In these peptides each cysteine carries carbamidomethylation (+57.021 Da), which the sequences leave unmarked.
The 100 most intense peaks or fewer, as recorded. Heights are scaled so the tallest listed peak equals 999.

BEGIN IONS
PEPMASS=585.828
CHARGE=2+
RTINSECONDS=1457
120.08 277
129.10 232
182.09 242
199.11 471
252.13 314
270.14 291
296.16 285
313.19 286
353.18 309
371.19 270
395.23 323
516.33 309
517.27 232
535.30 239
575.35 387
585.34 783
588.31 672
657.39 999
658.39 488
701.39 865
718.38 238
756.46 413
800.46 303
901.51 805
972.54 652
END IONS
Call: TPATVLADLNR - 99%
Modified residues: none
Calculated mass: 1169.6404 Da
Precursor neutral mass: 1169.641 Da
Order not fixed by the main ion series: D8-R11
Explained peaks:
517.27,y4
588.31,y5
701.39,y6
800.46,y7
901.51,y8
972.54,y9
535.30,y10²⁺
199.11,b2
270.14,b3
371.19,b4
252.13,b3-H2O
353.18,b4-H2O

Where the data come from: Experimental condition: material: biological traces on historical clothing; extract: SDS-PAGE single band, trypsin digest. Protease used: trypsin. Instrument used: Orbitrap Astral.